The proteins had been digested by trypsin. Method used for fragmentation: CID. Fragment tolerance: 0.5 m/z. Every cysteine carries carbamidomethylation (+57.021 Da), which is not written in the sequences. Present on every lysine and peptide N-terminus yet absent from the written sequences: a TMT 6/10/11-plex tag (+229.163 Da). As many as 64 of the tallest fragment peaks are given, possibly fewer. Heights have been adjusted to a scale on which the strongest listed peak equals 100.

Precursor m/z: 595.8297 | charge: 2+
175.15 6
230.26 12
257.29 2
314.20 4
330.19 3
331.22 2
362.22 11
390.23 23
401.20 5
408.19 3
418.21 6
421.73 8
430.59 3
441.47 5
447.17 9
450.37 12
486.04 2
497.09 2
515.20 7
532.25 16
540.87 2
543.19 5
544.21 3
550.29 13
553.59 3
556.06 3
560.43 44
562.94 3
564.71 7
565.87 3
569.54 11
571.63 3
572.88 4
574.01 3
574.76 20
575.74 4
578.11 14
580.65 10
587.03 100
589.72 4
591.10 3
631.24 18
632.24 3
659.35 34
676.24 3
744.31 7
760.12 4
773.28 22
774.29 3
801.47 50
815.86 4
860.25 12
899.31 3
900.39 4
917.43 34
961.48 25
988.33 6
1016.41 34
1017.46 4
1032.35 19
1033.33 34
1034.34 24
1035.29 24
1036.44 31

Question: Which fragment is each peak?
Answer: 175.15 (y1 +R); 418.21 (y4 +SGV); 631.24 (y6 +VN); 744.31 (y7 +I); 801.47 (y8 +G); 390.23 (b1 +C); 447.17 (b2 +G); 560.43 (b3 +I); 659.35 (b4 +V); 773.28 (b5 +N); 860.25 (b6 +S); 917.43 (b7 +G); 1016.41 (b8 +V); 314.20 (y3-17); 515.20 (y5-17); 899.31 (b7-18); 900.39 (b7-17); 362.22 (a1); 532.25 (y5 or a3); 587.03 (p-18^2); 632.24 (y6 M+1); 774.29 (b5 M+1); 1017.46 (b8 M+1)

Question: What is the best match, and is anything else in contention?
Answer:
* CGIVNSGVR [0.99]

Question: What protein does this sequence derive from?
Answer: 26S proteasome non-ATPase regulatory subunit 2 (Psmd2, Q8VDM4), residues 448 to 456.

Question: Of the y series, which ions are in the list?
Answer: y1, y4, y6, y7 and y8.